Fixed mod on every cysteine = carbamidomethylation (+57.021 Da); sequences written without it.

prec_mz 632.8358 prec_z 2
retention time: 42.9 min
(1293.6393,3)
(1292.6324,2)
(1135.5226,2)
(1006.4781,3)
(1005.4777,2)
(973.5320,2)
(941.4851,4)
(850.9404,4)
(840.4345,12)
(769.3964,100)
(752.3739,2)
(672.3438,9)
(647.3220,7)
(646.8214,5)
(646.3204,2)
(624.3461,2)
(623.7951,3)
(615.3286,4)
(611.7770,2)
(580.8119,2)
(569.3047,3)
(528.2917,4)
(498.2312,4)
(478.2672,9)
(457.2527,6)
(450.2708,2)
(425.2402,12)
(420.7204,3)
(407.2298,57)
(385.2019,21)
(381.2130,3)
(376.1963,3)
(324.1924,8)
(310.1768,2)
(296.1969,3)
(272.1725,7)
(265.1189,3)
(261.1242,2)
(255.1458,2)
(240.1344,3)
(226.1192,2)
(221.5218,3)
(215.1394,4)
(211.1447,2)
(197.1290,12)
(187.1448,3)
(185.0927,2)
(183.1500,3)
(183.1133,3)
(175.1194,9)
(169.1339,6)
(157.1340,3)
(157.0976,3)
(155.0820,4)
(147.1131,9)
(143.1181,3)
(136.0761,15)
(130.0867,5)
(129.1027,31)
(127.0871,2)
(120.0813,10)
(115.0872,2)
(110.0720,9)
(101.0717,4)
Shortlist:
1) [Gln->pyro-Glu]-QVLTAPGSAGQPR: high, 99%
Matched intensity: 65% | Protein match: Kelch domain-containing protein 4 (KLHDC4, Q8TBB5) | Location: 400-412 | Neutral mass: 1263.657 Da | Residues whose order the peaks leave open: Q1-L3, G10-Q11
Peak identities: immonium Q (101.0717), internal-PG-CO (127.0871), internal-PG (155.0820), y(1)+ (175.1194), a(2)+ (183.1133), internal-LT-CO (187.1448), internal-LT-H2O (197.1290), internal-LT (215.1394), internal-QP (226.1192), y(2)-NH3+ (255.1458), y(2)+ (272.1725), a(3)+ (296.1969), b(3)+ (324.1924), y(8)-H2O++ (376.1963), y(8)++ (385.2019), b(4)-H2O+ (407.2298), y(9)++ (420.7204), b(4)+ (425.2402), y(4)+ (457.2527), b(5)-H2O+ (478.2672), internal-PGSAGQ (498.2312), y(5)+ (528.2917), y(6)+ (615.3286), y(7)+ (672.3438), y(8)-NH3+ (752.3739), y(8)+ (769.3964), y(9)+ (840.4345), y(10)+ (941.4851)

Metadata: The specimen is from Homo sapiens. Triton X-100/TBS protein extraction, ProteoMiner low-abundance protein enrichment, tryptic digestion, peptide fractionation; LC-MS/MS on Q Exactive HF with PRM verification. The peptides result from digestion with trypsin. The experiment used HCD for fragmentation.